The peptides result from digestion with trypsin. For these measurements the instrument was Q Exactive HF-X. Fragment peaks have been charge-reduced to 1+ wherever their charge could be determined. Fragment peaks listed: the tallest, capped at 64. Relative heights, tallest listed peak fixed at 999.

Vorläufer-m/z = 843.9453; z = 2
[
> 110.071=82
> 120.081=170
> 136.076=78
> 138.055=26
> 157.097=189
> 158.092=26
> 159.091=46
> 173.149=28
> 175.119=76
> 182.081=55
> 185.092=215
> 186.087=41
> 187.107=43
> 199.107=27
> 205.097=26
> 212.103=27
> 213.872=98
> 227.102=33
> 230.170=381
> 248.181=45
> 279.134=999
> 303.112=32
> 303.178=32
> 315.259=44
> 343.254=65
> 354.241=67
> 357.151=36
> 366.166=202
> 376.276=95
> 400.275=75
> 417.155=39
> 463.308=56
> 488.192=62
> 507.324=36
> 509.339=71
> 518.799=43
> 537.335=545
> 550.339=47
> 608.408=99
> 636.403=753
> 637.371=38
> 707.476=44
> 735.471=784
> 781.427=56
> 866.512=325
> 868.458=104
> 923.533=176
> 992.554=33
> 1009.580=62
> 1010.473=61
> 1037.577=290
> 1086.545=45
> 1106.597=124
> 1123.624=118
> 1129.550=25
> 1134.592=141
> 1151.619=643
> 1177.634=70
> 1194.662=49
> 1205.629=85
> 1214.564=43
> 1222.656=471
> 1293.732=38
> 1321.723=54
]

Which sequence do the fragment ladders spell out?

From precursor m/z 843.9453 and charge 2+, the neutral mass comes to 1685.876 Da.

The y ladder begins at 19.018 (water plus a proton) and is read from the C-terminus:
y1 182.081: +163.063 = Y
y2 279.134: +97.053 = P
y3 366.166: +87.032 = S
From: last y ion; to: whole peptide (MH+); difference: 1320.72 = an unresolved gap

b ions read from the N-terminal end; the starting point is a proton (1.007):
b1 343.254: +342.247 = L/I with the terminal +229.16
b2 400.275: +57.021 = G
b3 537.335: +137.060 = H
b4 636.403: +99.068 = V
b5 735.471: +99.068 = V
b6 866.512: +131.041 = M
b7 923.533: +57.021 = G
b8 1037.577: +114.044 = N
b9 1151.619: +114.042 = N
b10 1222.656: +71.037 = A
b11 1321.723: +99.067 = V
(MH+ - H2O) less the final b ion: 347.15 = an unresolved gap

(tmt)-LGHVVMGNNAVSPY, calculated mass 1685.876 Da, is the peptide that was matched. These steps cannot tell L from I.

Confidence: 0.99
Fragment matches:
110.07 imm H
136.08 imm Y
157.10 int SP-CO
158.09 int NA-CO
182.08 y1+
185.09 int SP
186.09 int NA
187.11 int VS
230.17 whole tag
279.13 y2+
303.11 int MGN
315.26 a1+
343.25 b1+
357.15 int GNNA
366.17 y3+
400.28 b2+
417.16 int MGNN
509.34 a3+
537.34 b3+
608.41 a4+
636.40 b4+
707.48 a5+
735.47 b5+
866.51 b6+
923.53 b7+
1009.58 a8+
1037.58 b8+
1123.62 a9+
1134.59 b9-NH3+
1151.62 b9+
1194.66 a10+
1205.63 b10-NH3+
1222.66 b10+
1293.73 a11+
1321.72 b11+